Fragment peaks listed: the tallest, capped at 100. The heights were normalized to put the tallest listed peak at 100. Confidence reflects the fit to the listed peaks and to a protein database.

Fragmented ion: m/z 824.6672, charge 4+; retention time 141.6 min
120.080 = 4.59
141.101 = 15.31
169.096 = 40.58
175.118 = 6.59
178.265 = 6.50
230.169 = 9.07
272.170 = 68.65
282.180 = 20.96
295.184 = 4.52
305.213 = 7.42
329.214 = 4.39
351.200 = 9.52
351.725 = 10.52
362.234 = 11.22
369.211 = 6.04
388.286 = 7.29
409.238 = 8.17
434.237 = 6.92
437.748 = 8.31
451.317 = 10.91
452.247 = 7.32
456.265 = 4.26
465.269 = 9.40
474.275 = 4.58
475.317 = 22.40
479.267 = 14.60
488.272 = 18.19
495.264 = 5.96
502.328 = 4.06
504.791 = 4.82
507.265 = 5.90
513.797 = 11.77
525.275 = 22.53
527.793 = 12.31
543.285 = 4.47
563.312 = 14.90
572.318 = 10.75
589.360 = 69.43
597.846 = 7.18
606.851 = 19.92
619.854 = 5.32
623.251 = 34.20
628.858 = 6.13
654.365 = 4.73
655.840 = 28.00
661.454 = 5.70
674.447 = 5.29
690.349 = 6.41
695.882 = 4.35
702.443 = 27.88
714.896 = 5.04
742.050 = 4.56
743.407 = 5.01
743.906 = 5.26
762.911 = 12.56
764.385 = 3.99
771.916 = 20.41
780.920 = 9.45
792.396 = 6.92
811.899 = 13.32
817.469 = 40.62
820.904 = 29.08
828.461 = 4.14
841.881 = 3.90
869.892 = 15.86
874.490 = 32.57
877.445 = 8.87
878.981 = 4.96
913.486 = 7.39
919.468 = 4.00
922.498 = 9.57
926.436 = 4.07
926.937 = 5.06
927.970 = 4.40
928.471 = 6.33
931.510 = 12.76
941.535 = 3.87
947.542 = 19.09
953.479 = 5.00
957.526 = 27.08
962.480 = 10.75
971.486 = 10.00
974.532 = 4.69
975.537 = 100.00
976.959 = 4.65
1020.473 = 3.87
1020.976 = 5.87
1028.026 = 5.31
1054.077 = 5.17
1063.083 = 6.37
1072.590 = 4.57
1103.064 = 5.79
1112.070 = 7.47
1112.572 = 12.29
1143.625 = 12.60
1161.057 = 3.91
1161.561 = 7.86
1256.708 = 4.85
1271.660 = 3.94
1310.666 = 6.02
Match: [+304.2071]-GLNLDGTPALSTLGGFS[+79.9663]PASK[+304.2071]PSS[+79.9663]PR
Estimated confidence: 0.90
Runners-up: [+304.2071]-GLNLDGTPALSTLGGFS[+79.9663]PASK[+304.2071]PS[+79.9663]SPR 0.10
Mass error: -4.6 ppm; Bond coverage: 17 of 25; Measured neutral mass: 3294.640 Da; Order taken from the database: G14-S17, P18-K21, P22-S24
Matched peaks (best match):
mz,ion
175.118,y1
272.170,y2
623.251,y5
1310.666,y9
655.840,y9^2
869.892,y13^2
926.436,y14^2
976.959,y15^2
1020.473,y16^2
1161.057,y19^2
362.234,b1
475.317,b2
589.360,b3
702.443,b4
817.469,b5
874.490,b6
975.537,b7
1072.590,b8
1143.625,b9
1256.708,b10
525.275,y5-98
606.851,y9-98^2
690.349,y10-98^2
792.396,y12-98^2
820.904,y13-98^2
877.445,y14-98^2
927.970,y15-98^2
971.486,y16-98^2
1028.026,y17-98^2
1112.070,y19-98^2
957.526,b7-18
674.447,a4
947.542,a7
141.101,PA-28 internal
169.096,PA internal
282.180,PAL internal
369.211,PALS internal
120.080,imm(F)
305.213,cleaved tag
926.937,y14^2 isotope
928.471,y15-98^2 isotope
1020.976,y16^2 isotope
1112.572,y19-98^2 isotope
1161.561,y19^2 isotope

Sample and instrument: Experimental condition: fraction: 5. Protein digestion was performed with trypsin. For these spectra the fragmentation method was HCD.